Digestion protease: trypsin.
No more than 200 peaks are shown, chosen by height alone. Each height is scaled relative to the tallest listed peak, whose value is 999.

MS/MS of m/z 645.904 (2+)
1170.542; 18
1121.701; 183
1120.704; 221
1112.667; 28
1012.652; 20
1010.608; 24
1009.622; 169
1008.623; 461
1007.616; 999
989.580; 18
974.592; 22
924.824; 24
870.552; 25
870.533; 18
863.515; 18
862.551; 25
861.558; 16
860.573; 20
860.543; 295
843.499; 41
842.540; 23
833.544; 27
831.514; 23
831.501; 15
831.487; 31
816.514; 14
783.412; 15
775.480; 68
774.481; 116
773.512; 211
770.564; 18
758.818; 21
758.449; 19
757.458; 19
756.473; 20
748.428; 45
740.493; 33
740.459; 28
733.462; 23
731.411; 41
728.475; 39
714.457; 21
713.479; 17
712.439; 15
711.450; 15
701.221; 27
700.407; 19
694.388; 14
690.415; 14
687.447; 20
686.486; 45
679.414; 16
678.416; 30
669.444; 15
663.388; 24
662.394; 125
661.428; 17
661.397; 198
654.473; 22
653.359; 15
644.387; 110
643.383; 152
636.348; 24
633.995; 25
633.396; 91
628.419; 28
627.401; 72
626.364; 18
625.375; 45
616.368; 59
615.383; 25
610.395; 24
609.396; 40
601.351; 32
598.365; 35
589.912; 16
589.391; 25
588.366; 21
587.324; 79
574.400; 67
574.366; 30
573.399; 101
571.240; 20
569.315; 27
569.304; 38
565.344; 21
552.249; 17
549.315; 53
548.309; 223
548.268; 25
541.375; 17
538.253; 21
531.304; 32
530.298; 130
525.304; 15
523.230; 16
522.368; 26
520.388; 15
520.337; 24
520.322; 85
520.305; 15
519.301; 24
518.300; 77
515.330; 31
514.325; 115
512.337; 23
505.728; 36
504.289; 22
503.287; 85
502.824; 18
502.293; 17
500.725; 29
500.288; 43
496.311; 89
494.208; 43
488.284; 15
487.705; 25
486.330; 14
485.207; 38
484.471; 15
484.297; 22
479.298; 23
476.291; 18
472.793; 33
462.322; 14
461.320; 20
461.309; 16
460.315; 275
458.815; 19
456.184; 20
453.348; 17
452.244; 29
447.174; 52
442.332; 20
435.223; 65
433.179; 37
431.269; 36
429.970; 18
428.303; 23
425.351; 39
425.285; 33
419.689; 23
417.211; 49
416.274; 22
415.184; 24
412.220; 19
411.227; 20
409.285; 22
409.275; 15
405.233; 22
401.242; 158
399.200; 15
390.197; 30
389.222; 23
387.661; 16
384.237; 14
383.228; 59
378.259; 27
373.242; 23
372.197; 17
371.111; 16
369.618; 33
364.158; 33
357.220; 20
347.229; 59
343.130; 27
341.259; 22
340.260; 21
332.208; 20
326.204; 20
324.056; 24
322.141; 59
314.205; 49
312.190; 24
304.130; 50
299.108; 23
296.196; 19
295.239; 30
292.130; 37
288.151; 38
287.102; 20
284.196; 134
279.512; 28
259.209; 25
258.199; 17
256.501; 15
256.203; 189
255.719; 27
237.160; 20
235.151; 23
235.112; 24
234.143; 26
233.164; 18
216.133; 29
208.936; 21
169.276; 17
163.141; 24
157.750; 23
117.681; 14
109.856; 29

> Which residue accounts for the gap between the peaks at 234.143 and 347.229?
Taking the difference yields 113.086, in agreement with leucine or isoleucine (L/I), residue mass 113.084.

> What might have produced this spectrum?
(+57.02)-ILFSSLILISK (confidence 85%)

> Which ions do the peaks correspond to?
y2 234.143; y3 347.229; y4 460.315; y5 573.399; y6 686.486; y7 773.512; y8 860.543; y9 1007.616; y10 1120.704; b2 284.196; b3 431.269; b4 518.300; b7 831.487; y2-H2O 216.133; y6-NH3 669.444; y7-H2O++ 378.259; y8-H2O 842.540; b4-H2O 500.288; b5-H2O 587.324; b6-H2O 700.407; a2 256.203; FSS-H2O internal 304.130; FSS internal 322.141; LIL internal 340.260; SSLI internal 401.242; LFSS internal 435.223; LILI internal 453.348; y4 iso1 461.320; b4 iso1 519.301; b4 iso2 520.305; y5 iso1 574.400; y9 iso1 1008.623; y9 iso2 1009.622; y10 iso1 1121.701

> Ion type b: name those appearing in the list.
b2, b3, b4 and b7.

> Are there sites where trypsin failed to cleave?
None present.

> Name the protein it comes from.
Exportin-2 (CSE1L, P55060), residues 207 to 217.

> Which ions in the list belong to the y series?
y2, y3, y4, y5, y6, y7, y8, y9 and y10.